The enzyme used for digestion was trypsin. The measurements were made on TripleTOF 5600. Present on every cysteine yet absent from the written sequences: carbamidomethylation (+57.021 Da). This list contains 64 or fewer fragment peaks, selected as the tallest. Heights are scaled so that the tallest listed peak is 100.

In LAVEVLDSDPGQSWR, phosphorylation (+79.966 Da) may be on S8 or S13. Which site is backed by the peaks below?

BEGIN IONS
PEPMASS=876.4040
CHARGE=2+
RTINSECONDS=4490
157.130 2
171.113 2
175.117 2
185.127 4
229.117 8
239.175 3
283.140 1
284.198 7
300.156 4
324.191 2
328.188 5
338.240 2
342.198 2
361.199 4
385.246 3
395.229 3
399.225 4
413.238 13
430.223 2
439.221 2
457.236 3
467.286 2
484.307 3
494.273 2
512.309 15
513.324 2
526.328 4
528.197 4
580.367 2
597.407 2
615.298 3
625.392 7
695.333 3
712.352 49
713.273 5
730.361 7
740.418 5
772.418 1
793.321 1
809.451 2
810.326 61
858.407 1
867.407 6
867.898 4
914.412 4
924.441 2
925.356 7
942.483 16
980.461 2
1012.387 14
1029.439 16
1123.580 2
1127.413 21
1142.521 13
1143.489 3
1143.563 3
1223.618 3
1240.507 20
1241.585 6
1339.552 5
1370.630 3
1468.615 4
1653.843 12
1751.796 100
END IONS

The residue carrying it is S13: LAVEVLDSDPGQS[Phospho]WR. The signal assigned to y6 at 810.326, y7 at 925.356 and b9 at 942.483 is compatible with S13 and not with S8.

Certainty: 0.99
Fragment assignments:
171.113: internal AV
175.117: y1
185.127: b2
229.117: internal VE
283.140: internal PGQ
284.198: b3
300.156: internal AVE
328.188: internal VEV
361.199: y2
385.246: a4
395.229: b4-H2O
399.225: internal AVEV
413.238: b4
430.223: y3-H3PO4
512.309: b5
528.197: y3
615.298: y5-H3PO4
625.392: b6
712.352: y6-H3PO4
713.273: y5
740.418: b7
809.451: b8-H2O
810.326: y6
867.407: precursor-H2O++
867.898: precursor-NH3++
914.412: y8-H3PO4
925.356: y7
942.483: b9
1012.387: y8
1029.439: y9-H3PO4
1127.413: y9
1142.521: y10-H3PO4
1240.507: y10
1241.585: y11-H3PO4
1339.552: y11
1370.630: y12-H3PO4
1468.615: y12
1751.796: precursor